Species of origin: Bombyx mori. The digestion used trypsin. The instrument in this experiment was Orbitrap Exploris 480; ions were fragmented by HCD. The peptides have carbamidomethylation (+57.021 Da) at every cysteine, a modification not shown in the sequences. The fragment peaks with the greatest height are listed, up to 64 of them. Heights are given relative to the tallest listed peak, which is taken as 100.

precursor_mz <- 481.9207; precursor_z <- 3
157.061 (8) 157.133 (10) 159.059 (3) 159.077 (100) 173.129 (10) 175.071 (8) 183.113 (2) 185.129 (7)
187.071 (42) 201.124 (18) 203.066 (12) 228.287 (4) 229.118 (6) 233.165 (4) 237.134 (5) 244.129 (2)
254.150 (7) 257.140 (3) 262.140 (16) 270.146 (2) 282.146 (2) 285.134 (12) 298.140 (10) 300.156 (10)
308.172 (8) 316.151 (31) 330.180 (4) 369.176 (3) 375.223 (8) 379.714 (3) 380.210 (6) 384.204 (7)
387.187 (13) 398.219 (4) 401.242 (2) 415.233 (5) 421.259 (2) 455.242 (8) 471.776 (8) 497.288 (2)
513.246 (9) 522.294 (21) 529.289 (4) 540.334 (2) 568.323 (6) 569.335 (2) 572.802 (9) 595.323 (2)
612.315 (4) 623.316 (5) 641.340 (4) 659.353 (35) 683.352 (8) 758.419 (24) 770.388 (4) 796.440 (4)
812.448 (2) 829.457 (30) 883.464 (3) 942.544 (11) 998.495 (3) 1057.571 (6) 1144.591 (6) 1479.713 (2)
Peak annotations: 262.140 y2+ +DK; 375.223 y3+ +L; 522.294 y4+ +F; 659.353 y5+ +H; 330.180 y5++; 758.419 y6+ +V; 379.714 y6++; 829.457 y7+ +A; 415.233 y7++; 942.544 y8+ +L; 471.776 y8++; 1057.571 y9+ +D; 529.289 y9++; 572.802 y10++ +S; 187.071 b2+ +DA; 300.156 b3+ +L; 387.187 b4+ +S; 244.129 y2-H2O+; 641.340 y5-H2O+; 282.146 b3-H2O+; 369.176 b4-H2O+; 159.077 a2+; 157.133 internal AL-CO; 173.129 internal LS-CO; 175.071 internal SD-CO; 183.113 internal LS-H2O; 185.129 internal AL; 201.124 internal LS; 203.066 internal SD; 229.118 internal DL; 237.134 internal VH; 257.140 internal HF-CO; 285.134 internal HF; 298.140 internal LSD-H2O; 308.172 internal AVH; 316.151 internal LSD; 384.204 internal VHF; 398.219 internal HFL; 421.259 internal LAVH; 455.242 internal AVHF; 497.288 internal VHFL; 513.246 internal HFLD
Call: DALSDLAVHFLDK
Estimated probability: 99%
PTMs: none
Elemental formula: C65H102N16O21
Share of listed intensity explained: 86%
Bond coverage: 10 of 12
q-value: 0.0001
Observed mass: 1442.740 Da